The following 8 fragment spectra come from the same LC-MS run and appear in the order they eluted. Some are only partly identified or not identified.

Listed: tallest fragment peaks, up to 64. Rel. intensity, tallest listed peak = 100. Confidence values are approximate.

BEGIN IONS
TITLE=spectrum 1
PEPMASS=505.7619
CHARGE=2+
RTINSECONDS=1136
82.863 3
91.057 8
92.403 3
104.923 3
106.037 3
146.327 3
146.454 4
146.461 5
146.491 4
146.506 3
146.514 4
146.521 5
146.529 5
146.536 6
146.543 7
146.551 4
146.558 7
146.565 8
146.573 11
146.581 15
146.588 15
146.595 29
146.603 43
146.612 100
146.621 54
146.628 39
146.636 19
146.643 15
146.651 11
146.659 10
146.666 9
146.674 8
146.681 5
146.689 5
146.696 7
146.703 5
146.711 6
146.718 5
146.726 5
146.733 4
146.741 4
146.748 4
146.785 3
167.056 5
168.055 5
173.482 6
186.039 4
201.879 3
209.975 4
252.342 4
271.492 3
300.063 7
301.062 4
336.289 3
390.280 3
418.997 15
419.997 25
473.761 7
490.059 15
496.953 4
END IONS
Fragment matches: none made
Matches: no reliable match
Measured neutral mass: 1009.509 Da

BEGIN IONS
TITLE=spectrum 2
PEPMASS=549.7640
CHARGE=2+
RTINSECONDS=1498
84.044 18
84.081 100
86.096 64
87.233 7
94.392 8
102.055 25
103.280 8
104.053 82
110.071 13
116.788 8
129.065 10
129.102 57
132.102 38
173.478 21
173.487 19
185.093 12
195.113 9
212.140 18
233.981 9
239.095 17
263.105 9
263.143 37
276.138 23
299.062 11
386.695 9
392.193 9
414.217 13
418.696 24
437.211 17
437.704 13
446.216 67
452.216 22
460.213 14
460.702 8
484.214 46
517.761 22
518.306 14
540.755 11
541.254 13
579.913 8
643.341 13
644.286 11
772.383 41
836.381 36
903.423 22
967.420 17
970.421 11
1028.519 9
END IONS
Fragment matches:
  84.044 E-18 immonium
  84.081 K-17 immonium
  86.096 L/I immonium
  102.055 E immonium
  104.053 M immonium
  132.102 y1
  212.140 b2-64
  263.143 y2
  276.138 b2
  418.696 b7^2
  484.214 b8^2
  517.761 p-64^2
  540.755 p-18^2
  541.254 p-17^2
  643.341 b6-64
  772.383 b7-64
  836.381 b7
  903.423 b8-64
  967.420 b8
  970.421 y8
Matches:
1) KM(ox)KSSEEMI (confidence 90%)
Mods: oxidation on M2; Calculated monoisotopic mass: 1097.5097 Da; From protein: Synergin gamma (SYNRG, Q9UMZ2); Residues: 1047-1055; Measured neutral mass: 1097.513 Da

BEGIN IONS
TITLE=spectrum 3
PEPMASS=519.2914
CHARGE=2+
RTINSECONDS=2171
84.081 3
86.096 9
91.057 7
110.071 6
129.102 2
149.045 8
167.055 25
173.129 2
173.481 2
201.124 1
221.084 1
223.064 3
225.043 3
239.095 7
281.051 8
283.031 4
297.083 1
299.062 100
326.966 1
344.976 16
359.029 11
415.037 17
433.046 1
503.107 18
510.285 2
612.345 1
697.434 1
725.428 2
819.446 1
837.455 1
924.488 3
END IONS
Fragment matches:
  86.096 L/I immonium
  110.071 H immonium
  173.129 a2
  201.124 b2
  510.285 p-18^2
  819.446 b7
  837.455 y7
  924.488 y8
Matches:
1) ISLDRPHTV (confidence 70%)
Measured neutral mass: 1036.568 Da

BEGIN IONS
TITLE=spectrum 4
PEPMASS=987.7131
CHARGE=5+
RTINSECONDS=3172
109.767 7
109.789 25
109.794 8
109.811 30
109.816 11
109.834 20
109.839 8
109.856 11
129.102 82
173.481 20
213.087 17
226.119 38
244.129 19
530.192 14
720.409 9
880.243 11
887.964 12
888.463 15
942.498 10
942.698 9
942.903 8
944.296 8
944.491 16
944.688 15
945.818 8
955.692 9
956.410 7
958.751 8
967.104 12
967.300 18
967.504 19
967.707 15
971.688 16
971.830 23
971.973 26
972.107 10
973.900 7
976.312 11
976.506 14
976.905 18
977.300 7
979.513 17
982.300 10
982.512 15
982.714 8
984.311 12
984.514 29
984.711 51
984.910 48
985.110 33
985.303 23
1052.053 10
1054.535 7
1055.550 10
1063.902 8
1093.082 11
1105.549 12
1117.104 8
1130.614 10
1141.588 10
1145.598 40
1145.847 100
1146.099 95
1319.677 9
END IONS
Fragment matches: none made
Matches: no peptide assigned
Measured neutral mass: 4933.529 Da

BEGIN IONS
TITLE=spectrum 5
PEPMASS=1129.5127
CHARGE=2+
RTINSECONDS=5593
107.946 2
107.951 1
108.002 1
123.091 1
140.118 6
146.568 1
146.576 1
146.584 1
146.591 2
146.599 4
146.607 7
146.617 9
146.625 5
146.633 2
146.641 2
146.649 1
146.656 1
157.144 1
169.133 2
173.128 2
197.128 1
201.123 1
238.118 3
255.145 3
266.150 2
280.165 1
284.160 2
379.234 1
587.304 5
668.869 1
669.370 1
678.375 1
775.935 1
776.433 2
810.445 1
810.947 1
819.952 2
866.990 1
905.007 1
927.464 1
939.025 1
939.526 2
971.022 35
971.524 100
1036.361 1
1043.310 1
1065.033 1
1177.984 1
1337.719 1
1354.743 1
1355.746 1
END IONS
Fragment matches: none made
Matches: no peptide assigned
Measured neutral mass: 2257.011 Da

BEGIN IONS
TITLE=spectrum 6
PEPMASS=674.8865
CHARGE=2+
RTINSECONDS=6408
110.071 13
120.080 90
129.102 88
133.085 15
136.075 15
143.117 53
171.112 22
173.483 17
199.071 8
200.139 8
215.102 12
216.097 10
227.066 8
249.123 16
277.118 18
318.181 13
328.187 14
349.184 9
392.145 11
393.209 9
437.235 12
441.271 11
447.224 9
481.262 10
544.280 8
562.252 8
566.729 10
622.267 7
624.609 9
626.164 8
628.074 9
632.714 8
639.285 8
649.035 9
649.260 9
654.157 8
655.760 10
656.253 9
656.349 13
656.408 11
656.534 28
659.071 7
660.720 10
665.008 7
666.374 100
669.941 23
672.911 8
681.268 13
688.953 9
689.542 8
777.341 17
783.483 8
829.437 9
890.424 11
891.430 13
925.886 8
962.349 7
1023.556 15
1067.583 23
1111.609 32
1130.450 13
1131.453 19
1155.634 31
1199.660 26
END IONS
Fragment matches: none made
Matches: not identified
Measured neutral mass: 1347.758 Da

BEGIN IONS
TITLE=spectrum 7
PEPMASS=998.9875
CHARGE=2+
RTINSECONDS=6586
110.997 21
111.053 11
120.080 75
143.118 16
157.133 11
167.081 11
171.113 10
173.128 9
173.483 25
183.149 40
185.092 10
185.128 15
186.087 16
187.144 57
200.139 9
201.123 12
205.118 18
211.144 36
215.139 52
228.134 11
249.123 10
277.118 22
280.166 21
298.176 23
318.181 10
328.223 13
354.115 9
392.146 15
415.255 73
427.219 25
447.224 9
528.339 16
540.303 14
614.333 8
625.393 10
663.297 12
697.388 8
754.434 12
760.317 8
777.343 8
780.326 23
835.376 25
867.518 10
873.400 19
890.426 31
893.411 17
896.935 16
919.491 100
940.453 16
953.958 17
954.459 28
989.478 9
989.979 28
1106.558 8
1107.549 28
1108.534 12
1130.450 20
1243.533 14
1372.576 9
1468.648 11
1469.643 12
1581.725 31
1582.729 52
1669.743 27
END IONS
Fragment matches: none made
Matches: unassigned
Measured neutral mass: 1995.960 Da

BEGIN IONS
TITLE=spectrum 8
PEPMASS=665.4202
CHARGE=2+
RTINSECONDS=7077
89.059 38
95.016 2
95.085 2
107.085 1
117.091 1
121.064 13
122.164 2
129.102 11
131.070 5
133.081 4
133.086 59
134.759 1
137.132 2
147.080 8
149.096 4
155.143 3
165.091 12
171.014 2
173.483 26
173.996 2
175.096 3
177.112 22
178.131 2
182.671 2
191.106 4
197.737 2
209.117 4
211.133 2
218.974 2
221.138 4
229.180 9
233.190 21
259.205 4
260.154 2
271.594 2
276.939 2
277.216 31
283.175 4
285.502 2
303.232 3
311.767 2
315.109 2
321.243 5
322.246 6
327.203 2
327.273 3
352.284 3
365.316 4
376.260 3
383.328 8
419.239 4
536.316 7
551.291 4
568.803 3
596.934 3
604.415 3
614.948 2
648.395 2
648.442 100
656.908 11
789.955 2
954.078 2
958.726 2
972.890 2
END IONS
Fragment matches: none made
Matches: none found
Measured neutral mass: 1328.826 Da

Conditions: Sampled organism(s): Homo sapiens. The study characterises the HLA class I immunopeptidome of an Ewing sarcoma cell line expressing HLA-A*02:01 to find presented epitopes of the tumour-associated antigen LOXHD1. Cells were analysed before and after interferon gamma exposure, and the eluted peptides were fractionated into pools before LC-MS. Conditions of this sample: run type: fraction series; strain: SK-N-MC expressing HLA-A*02:01; material: cells; health: Ewing sarcoma; treatment: interferon gamma; dose: 100 IU/mL; time: 24 h; extract: HLA class I peptides (bb7.2 immunoprecipitation); fraction: 4. These are peptides measured without any protease digest. The mass spectrometer used was Orbitrap Fusion, with HCD as the fragmentation method.